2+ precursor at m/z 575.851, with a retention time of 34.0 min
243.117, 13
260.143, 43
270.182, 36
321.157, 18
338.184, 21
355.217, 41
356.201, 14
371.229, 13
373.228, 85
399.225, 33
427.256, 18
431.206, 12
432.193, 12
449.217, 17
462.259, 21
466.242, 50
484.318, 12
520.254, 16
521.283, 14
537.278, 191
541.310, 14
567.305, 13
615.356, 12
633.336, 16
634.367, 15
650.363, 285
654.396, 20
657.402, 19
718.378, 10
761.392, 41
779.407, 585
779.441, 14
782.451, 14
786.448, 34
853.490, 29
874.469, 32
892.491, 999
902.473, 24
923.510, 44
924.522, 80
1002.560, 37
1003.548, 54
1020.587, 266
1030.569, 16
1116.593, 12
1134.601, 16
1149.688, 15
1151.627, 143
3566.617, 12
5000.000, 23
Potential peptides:
1. ILAAQLHIGSK - 90%
Elemental formula: C52H91N15O14
Backbone bonds with an ion: 5 of 10
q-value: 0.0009
Peak labels:
243.117, 13 [?]
260.143, 43 [?]
270.182, 36 [?]
321.157, 18 [?]
338.184, 21 [?]
355.217, 41 [?]
356.201, 14 [?]
371.229, 13 [?]
373.228, 85 [?]
399.225, 33 [?]
427.256, 18 [y8++]
431.206, 12 [?]
432.193, 12 [?]
449.217, 17 [?]
462.259, 21 [?]
466.242, 50 [?]
484.318, 12 [?]
520.254, 16 [?]
521.283, 14 [?]
537.278, 191 [?]
541.310, 14 [y5]
567.305, 13 [?]
615.356, 12 [?]
633.336, 16 [?]
634.367, 15 [?]
650.363, 285 [?]
654.396, 20 [y6]
657.402, 19 [?]
718.378, 10 [?]
761.392, 41 [?]
779.407, 585 [?]
779.441, 14 [?]
782.451, 14 [y7]
786.448, 34 [?]
853.490, 29 [y8]
874.469, 32 [?]
892.491, 999 [?]
902.473, 24 [?]
923.510, 44 [?]
924.522, 80 [y9]
1002.560, 37 [?]
1003.548, 54 [?]
1020.587, 266 [y10-NH3]
1030.569, 16 [?]
1116.593, 12 [?]
1134.601, 16 [?]
1149.688, 15 [?]
1151.627, 143 [?]
3566.617, 12 [?]
5000.000, 23 [?]
Probably co-isolated: MKLELAQYR, charge 2, m/z 576.32; its peaks: 260.143 is b2, 338.184 is y2, 373.228 is b3, 466.242 is y3, 537.278 is y4, 615.356 is b5, 650.363 is y5, 779.407 is y6, 892.491 is y7

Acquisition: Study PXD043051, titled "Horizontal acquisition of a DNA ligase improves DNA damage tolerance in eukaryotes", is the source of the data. Sample from Adineta vaga. Conditions of this sample: material: whole animal soluble protein extract. The protease used was trypsin. Analysis was carried out on timsTOF Pro.